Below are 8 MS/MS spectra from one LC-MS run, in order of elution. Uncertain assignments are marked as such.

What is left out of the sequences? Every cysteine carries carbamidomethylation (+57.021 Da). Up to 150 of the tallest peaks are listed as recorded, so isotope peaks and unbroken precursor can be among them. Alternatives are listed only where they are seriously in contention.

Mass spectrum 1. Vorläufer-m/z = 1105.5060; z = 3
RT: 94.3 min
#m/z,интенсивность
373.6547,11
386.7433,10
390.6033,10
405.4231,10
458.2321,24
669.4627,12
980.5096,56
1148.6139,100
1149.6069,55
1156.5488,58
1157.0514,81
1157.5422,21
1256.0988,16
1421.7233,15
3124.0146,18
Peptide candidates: {"AADACDLSAQPNGGCEYLCLPAPQISSHSPK": "tentative, 60%"}
Interpreted peaks: 980.5096: y9+ | 1148.6139: y11+ | 1421.7233: y13+ | 1156.5488: y21++ | 1256.0988: y23++ | 1157.0514: y21++ 13C

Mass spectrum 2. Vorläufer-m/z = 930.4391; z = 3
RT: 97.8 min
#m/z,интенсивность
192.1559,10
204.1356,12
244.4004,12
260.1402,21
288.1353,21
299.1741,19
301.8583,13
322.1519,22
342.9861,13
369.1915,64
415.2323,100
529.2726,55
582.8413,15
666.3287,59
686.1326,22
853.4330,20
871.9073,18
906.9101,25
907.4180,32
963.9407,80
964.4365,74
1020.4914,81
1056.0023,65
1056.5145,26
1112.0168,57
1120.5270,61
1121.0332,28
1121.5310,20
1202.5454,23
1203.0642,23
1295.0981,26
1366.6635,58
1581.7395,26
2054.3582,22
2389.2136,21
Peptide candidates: {"VTWYEALNACSQSGGELASVHNPNGK": "good, 90%"}
PTMs: only the fixed ones
Interpreted peaks: 204.1356: y2+ | 415.2323: y4+ | 529.2726: y5+ | 666.3287: y6+ | 1366.6635: y14+ | 1581.7395: y16+ | 906.9101: y18++ | 963.9407: y19++ | 1020.4914: y20++ | 1056.0023: y21++ | 1120.5270: y22++ | 1295.0981: y24++ | 1112.0168: y22-NH3++ | 369.1915: b3-H2O+ | 260.1402: TW-CO internal | 288.1353: TW internal | 299.1741: ALN internal | 907.4180: y18++ 13C | 964.4365: y19++ 13C | 1121.0332: y22++ 13C | 1121.5310: y22++ 13C2

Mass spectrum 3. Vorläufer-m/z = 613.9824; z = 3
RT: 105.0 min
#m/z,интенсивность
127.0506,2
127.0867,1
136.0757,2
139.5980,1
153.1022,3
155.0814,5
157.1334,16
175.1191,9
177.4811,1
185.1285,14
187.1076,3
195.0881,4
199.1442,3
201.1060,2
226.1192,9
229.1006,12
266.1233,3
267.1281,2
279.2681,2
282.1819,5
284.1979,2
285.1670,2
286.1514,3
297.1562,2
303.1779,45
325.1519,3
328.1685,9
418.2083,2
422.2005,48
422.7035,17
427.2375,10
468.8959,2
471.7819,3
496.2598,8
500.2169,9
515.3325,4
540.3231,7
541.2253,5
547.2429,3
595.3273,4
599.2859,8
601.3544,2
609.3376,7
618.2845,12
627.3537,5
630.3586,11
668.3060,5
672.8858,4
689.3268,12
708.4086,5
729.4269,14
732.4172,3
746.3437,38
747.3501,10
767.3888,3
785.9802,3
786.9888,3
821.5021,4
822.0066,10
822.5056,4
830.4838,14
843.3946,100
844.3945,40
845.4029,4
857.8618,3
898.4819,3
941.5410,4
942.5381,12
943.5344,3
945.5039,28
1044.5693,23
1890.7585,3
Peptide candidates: {"GDPMVVLSVVPGAAEDQR": "firm, 98%"}
PTMs: none
Interpreted peaks: 175.1191: y1+ | 303.1779: y2+ | 418.2083: y3+ | 547.2429: y4+ | 618.2845: y5+ | 689.3268: y6+ | 746.3437: y7+ | 843.3946: y8+ | 422.2005: y8++ | 500.2169: b5+ | 599.2859: b6+ | 285.1670: y2-H2O+ | 286.1514: y2-NH3+ | 127.0867: PG-CO internal | 155.0814: PG internal | 187.1076: SV internal | 199.1442: VV internal | 201.1060: PM-CO internal | 226.1192: PGA internal | 229.1006: PM internal | 297.1562: PGAA internal | 328.1685: PMV internal | 427.2375: PMVV internal | 540.3231: PMVVL internal | 541.2253: PGAAED internal | 627.3537: PMVVLS internal | 422.7035: y8++ 13C | 747.3501: y7+ 13C | 844.3945: y8+ 13C | 845.4029: y8+ 13C2
Probable co-eluting peptide: AIVDTVDNLLR, charge 2, m/z 614.85; its peaks: 185.1285: b2+ | 284.1979: b3+ | 515.3325: y4+ | 630.3586: y5+ | 729.4269: y6+ | 945.5039: y8+ | 1044.5693: y9+

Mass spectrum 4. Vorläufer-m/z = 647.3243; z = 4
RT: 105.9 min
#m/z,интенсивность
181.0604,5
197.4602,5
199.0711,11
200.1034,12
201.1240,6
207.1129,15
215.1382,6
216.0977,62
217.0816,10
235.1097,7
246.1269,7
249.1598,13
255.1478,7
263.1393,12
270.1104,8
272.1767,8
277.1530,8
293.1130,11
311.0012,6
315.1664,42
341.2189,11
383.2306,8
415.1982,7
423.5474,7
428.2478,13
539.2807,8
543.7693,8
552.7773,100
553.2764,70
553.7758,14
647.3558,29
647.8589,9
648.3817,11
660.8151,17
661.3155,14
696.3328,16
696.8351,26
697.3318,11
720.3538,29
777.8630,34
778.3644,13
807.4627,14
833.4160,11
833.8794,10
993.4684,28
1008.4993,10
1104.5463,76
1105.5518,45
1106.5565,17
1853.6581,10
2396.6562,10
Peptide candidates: {"TNVLYELAQYASEPSEQEHLHK": "good, 90%"}
PTMs: none
Interpreted peaks: 1104.5463: y9+ | 552.7773: y9++ | 660.8151: y11++ | 696.3328: y12++ | 777.8630: y13++ | 216.0977: b2+ | 315.1664: b3+ | 428.2478: b4+ | 720.3538: b6+ | 543.7693: y9-H2O++ | 199.0711: b2-NH3+ | 200.1034: AQ internal | 207.1129: YA-CO internal | 217.0816: SE internal | 235.1097: YA internal | 249.1598: LY-CO internal | 277.1530: LY internal | 293.1130: YE internal | 553.2764: y9++ 13C | 553.7758: y9++ 13C2 | 661.3155: y11++ 13C | 696.8351: y12++ 13C | 697.3318: y12++ 13C2 | 778.3644: y13++ 13C | 1105.5518: y9+ 13C | 1106.5565: y9+ 13C2

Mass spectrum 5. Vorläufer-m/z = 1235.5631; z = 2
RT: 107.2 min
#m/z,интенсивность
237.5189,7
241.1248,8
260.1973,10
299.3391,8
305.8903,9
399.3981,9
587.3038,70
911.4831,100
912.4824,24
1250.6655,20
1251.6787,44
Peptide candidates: {"LDSEEGDGAWCPEIPVQPDDLK": "tentative, 60%"}
Interpreted peaks: 260.1973: y2+ | 587.3038: y5+ | 911.4831: y8+ | 1250.6655: y11+ | 912.4824: y8+ 13C

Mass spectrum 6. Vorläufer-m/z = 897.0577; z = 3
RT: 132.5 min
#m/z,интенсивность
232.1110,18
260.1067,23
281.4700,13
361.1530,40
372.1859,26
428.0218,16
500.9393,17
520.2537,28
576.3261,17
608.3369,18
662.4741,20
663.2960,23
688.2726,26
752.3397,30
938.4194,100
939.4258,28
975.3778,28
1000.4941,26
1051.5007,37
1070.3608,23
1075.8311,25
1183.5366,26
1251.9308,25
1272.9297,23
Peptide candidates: {"CVTPDDACTSLDATMIWTMMQNK": "good, 90%"}
PTMs: only the fixed ones
Interpreted peaks: 520.2537: y4+ | 752.3397: y6+ | 938.4194: y7+ | 1051.5007: y8+ | 260.1067: b2+ | 361.1530: b3+ | 372.1859: y3-NH3+ | 232.1110: a2+ | 939.4258: y7+ 13C

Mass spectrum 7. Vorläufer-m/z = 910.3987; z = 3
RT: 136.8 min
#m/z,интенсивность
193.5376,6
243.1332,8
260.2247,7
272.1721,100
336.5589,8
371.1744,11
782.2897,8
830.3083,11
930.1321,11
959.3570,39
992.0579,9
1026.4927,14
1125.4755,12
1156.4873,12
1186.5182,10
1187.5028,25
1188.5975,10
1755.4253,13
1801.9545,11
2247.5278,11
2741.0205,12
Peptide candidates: {"[Acetyl]-MHNFEEELTCPICYSIFEDPR": "good, 90%"}
PTMs: acetylation on the N-terminus
Interpreted peaks: 272.1721: y2+ | 1026.4927: y8+ | 1186.5182: y9+ | 830.3083: b6+ | 959.3570: b7+ | 243.1332: EL internal | 371.1744: CPI internal

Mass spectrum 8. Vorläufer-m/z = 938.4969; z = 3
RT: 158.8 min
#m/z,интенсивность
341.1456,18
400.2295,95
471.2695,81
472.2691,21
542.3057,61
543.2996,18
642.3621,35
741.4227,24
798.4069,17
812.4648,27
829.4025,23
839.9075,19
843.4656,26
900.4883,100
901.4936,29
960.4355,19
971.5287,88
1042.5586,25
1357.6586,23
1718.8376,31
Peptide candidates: {"FLNPAVVAPDAFDIVAMAAGSTLAAPQR": "good, 90%"}
PTMs: none
Interpreted peaks: 400.2295: y3+ | 471.2695: y4+ | 542.3057: y5+ | 843.4656: y8+ | 900.4883: y9+ | 971.5287: y10+ | 1042.5586: y11+ | 543.2996: b5+ | 642.3621: b6+ | 741.4227: b7+ | 812.4648: b8+ | 1357.6586: b13+ | 472.2691: y4+ 13C | 901.4936: y9+ 13C

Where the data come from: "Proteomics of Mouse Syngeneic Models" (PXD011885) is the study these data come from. The sample comes from Mus musculus. Sample details: strain: LLCsr; tumor type: lung cancer; extract: membrane-enriched fraction. Proteins were digested with trypsin. Recorded with HCD fragmentation (instrument: Q Exactive).